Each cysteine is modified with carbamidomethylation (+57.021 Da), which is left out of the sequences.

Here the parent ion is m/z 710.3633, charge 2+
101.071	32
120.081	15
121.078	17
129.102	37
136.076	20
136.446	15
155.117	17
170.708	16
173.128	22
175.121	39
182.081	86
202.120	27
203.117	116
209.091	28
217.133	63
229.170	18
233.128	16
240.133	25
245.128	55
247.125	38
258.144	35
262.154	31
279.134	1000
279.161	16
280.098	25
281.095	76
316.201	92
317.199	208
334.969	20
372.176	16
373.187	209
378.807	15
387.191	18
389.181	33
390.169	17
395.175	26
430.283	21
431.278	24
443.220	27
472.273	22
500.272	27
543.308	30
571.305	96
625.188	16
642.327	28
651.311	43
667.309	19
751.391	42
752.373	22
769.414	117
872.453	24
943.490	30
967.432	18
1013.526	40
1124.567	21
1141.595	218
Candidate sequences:
* KVDISEPM[+15.9949]LESR: high
PTMs: oxidation on M8
Elemental formula: C59H102N16O22S
Theoretical neutral mass: 1418.7075 Da
Precursor error: +3.2 ppm
Intensity explained: 17%
Bonds covered: 4 of 11
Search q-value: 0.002
Protein: NPH3 domain-containing protein (LOC112290235, A0A7I4AHF1)
Neutral mass: 1418.712 Da
Peak identities: 175.12 = y(1); 262.15 = y(2); 651.31 = y(5); 543.31 = b(5); 769.41 = b(7); 245.13 = y(2)-NH3; 373.19 = y(3)-H2O; 751.39 = b(7)-H2O; 752.37 = b(7)-NH3

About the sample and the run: Sample from Physcomitrium patens. The study asks how loss of the plastid/mitochondrial glutathione reductase GR1 affects the moss proteome and redox balance. Wild-type background (redox sensor line) and gr1 knockout protonema were metabolically labelled with 15N and mixed, under low light or after 1 h of high light, with one label swap per light condition. Recorded for this sample: material: protonema; treatment: low light; mixed genotypes: wild type background (plastid roGFP2 sensor line) and gr1 knockout. Protein digestion was performed with trypsin. Mass spectrometer Q Exactive, fragmentation HCD.